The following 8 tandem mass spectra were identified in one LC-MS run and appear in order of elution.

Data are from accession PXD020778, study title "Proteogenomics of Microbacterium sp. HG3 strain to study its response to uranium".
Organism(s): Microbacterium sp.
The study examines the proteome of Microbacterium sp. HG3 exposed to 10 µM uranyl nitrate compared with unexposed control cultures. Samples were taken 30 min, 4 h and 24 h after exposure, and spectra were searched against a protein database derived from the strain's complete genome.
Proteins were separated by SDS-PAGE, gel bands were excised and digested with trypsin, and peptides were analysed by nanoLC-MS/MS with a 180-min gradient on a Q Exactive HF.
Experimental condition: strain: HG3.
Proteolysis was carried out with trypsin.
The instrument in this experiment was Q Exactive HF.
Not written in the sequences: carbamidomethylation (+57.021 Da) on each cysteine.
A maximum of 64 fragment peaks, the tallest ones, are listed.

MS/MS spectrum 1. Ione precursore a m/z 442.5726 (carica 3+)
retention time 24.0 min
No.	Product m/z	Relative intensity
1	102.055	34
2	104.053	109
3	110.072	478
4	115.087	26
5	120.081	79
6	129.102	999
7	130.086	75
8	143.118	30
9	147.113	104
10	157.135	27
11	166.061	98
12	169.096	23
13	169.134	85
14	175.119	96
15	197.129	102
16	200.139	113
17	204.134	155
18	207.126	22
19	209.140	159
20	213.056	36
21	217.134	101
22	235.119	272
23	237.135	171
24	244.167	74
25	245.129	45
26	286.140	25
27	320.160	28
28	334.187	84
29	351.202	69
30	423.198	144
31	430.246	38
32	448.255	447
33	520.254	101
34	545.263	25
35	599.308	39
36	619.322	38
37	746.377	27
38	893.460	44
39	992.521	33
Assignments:
y1+ +K 147.113
y2+ +G 204.134
y3+ +F 351.202
y4+ +P 448.255
y8+ 893.460
y9+ +V 992.521
b2+ +VP 197.129
b3+ +H 334.187
b4++ +V 217.134
b6+ +AD 619.322
y1-H2O+ 129.102
y1-NH3+ 130.086
y4-H2O+ 430.246
a2+ 169.134
internal-HV-CO 209.140
internal-PH 235.119
internal-HV 237.135
internal-PF 245.129
internal-VAD 286.140
internal-HVAD 423.198
internal-PHVAD 520.254
imm(M) 104.053
imm(H) 110.072
imm(F) 120.081
Ranking:
* VPHVADMKPFGK, very high, 99%

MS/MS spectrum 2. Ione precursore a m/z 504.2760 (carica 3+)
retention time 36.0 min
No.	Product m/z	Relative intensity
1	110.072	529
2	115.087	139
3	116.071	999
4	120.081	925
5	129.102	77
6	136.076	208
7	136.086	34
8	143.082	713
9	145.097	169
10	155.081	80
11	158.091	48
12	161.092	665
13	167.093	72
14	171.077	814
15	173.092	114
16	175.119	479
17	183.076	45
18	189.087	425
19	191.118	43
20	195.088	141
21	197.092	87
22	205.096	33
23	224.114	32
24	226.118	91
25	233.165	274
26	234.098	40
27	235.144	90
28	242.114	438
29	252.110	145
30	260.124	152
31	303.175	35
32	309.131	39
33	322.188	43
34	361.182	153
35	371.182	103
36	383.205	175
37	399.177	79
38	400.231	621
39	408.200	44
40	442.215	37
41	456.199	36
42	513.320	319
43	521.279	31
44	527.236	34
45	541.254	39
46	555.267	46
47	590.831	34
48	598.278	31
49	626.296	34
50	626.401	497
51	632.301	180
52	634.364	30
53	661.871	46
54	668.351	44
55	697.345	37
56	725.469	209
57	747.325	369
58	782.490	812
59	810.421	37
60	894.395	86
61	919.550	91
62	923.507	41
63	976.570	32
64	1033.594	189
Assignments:
y1+ +R 175.119
y2+ +Q 303.175
y3+ +P 400.231
y4+ +L 513.320
y5+ +I 626.401
y6+ +V 725.469
y7+ +G 782.490
y8+ +H 919.550
y9+ +G 976.570
y10+ +G 1033.594
y11++ +F 590.831
y13++ +AA 661.871
b2+ +ST 189.087
b3+ +A 260.124
y1-NH3+ 158.091
y3-NH3+ 383.205
b2-H2O+ 171.077
b3-H2O+ 242.114
a2+ 161.092
internal-AA-CO 115.087
internal-AA 143.082
internal-TA-CO 145.097
internal-TA-H2O 155.081
internal-GH-CO 167.093
internal-TA 173.092
internal-GH 195.088
internal-FG 205.096
internal-PQ 226.118
internal-GGH 252.110
internal-GGHG 309.131
internal-FGGH 399.177
imm(H) 110.072
imm(F) 120.081
Ranking:
* STAAFGGHGVILPQR, very high, 99%

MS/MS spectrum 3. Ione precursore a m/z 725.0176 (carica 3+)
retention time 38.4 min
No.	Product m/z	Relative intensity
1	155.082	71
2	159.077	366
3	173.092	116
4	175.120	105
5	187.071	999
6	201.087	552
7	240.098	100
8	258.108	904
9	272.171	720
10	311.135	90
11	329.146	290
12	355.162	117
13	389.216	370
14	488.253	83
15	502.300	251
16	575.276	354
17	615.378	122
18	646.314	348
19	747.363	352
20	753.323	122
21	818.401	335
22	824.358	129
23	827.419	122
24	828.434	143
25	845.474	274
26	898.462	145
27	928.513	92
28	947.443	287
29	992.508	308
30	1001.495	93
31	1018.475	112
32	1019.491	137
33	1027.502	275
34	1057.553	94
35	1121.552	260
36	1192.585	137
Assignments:
y1+ +R 175.120
y2+ +P 272.171
y4+ +SE 488.253
y5+ +S 575.276
y6+ +A 646.314
y7+ +T 747.363
y8+ +A 818.401
y9+ +E 947.443
y10+ +A 1018.475
b7+ 827.419
b8+ +A 898.462
b9+ +E 1027.502
internal-AEQ-H2O 311.135
internal-AEQ 329.146
Ranking:
* LERDIAEAEQAEATASSEPR, very high, 99%

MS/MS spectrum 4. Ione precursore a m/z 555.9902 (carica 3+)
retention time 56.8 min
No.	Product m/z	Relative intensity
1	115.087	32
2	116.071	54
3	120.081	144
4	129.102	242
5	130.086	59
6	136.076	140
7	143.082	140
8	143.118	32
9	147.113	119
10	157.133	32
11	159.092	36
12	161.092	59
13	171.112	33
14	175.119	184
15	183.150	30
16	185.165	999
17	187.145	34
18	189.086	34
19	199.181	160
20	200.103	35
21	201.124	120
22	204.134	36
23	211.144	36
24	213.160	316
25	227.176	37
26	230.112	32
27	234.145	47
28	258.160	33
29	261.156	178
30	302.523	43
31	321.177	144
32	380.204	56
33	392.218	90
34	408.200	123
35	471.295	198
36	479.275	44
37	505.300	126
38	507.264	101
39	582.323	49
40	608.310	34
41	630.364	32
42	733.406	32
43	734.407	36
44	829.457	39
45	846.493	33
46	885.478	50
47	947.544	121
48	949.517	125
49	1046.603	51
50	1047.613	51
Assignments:
y1+ +K 147.113
y2+ +S 234.145
y3+ +S 321.177
y3++ 161.092
y4+ +A 392.218
y5+ +L 505.300
y7+ +ID 733.406
y8+ +I 846.493
y9+ +T 947.544
y10+ +V 1046.603
b2+ +LV 213.160
y1-H2O+ 129.102
y1-NH3+ 130.086
a2+ 185.165
internal-AA-CO 115.087
internal-AA 143.082
internal-VA-CO 143.118
internal-VA 171.112
internal-II-CO 199.181
internal-AAG 200.103
internal-VT 201.124
internal-II 227.176
y10+ 13C 1047.613
Ranking:
* LVAAGAHVTIIDLASSK, very high, 99%

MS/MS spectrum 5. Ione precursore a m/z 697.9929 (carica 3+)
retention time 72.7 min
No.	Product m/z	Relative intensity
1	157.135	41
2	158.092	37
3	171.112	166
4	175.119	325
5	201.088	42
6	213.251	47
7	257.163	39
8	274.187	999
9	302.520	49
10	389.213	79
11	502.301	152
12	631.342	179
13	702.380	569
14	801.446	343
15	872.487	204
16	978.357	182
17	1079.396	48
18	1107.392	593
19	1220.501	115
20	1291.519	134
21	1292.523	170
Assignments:
y1+ +R 175.119
y2+ +V 274.187
y3+ +D 389.213
y4+ +L 502.301
y5+ +E 631.342
y6+ +A 702.380
y7+ +V 801.446
y8+ +A 872.487
b9+ 978.357
b10+ +E 1107.392
b11+ +L 1220.501
b12+ +A 1291.519
y2-NH3+ 257.163
a3+ 158.092
internal-AV 171.112
internal-AE 201.088
b12+ 13C 1292.523
Ranking:
* AGGFHYDDDELAVAELDVR, very high, 99%

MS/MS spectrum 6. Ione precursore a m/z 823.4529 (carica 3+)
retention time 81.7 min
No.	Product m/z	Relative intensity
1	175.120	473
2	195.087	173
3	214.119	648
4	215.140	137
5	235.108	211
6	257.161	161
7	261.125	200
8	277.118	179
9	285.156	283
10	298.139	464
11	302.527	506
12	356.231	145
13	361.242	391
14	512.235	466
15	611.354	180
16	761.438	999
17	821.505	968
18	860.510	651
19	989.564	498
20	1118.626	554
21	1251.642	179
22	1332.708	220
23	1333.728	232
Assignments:
y3+ +TIK 361.242
y7+ 761.438
y8+ +V 860.510
y9+ +E 989.564
y11+ +DF 1251.642
b3+ +GGV 214.119
b4+ +A 285.156
b7+ +VAR 611.354
b9+ +PL 821.505
b12+ +PAE 1118.626
b14+ +VD 1332.708
a4+ 257.161
internal-TI 215.140
internal-FE 277.118
internal-PAE 298.139
internal-PAEVD 512.235
Ranking:
* GGVAVARPLPAEVDFEVGETITIK, high, 90%

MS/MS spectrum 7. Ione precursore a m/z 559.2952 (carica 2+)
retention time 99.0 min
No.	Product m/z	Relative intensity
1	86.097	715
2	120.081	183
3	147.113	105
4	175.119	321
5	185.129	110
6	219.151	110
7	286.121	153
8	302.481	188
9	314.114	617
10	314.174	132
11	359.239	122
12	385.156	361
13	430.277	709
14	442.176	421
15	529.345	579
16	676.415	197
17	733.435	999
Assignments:
y1+ +R 175.119
y3+ +AL 359.239
y4+ +A 430.277
y5+ +V 529.345
y6+ +F 676.415
y7+ +G 733.435
b3+ +[-17.0265]-QMA 314.114
b4+ +A 385.156
b5+ +G 442.176
a3+ 286.121
internal-AL 185.129
imm(L/I) 86.097
imm(F) 120.081
Ranking:
* [-17.0265]-QMAAGFVAALR, very high, 99%

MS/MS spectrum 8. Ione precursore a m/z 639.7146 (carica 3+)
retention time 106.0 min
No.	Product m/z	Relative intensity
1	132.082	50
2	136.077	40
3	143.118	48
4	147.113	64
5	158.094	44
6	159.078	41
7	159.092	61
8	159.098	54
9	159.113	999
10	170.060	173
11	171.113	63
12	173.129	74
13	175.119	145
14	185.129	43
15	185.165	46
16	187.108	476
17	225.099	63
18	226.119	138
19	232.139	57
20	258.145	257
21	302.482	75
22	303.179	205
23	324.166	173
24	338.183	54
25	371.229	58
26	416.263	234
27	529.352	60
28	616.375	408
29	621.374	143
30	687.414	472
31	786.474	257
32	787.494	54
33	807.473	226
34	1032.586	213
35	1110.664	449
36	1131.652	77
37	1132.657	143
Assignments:
y1+ +R 175.119
y2+ +G 232.139
y3+ +A 303.179
y4+ +L 416.263
y5+ +L 529.352
y6+ +S 616.375
y7+ +A 687.414
y11+ 1110.664
b2+ +SV 187.108
b3+ +A 258.145
b4+ +L 371.229
b8+ 807.473
b10+ +PQ 1032.586
b11+ +V 1131.652
y1-NH3+ 158.094
a2+ 159.113
internal-VA-CO 143.118
internal-AS 159.078
internal-VA 171.113
internal-AL 185.129
internal-SH 225.099
internal-PQ 226.119
internal-SHV 324.166
internal-ISH 338.183
Ranking:
* SVALISHVPQVVASLLAGR, very high, 99%